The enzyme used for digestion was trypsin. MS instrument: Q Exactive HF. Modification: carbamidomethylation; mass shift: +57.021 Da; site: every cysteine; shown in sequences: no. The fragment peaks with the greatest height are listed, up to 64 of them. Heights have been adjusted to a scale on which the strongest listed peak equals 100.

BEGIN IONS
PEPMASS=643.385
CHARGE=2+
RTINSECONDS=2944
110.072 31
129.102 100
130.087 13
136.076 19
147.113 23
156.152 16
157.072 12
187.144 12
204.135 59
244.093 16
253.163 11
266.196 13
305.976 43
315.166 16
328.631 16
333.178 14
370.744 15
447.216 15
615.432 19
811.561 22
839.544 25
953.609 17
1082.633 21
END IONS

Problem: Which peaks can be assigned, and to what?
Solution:
mz,ion
147.11,y_1
204.14,y_2
333.18,y_3
447.22,y_4
370.74,b_6^2+
839.54,b_7
953.61,b_8
1082.63,b_9
129.10,y_1-H2O
130.09,y_1-NH3
315.17,y_3-H2O
253.16,b_2-NH3
244.09,internal NE

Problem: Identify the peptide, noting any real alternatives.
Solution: LRFILPVNEGK 0.99

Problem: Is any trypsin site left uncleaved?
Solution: No cut occurred after R2, so the count is 1.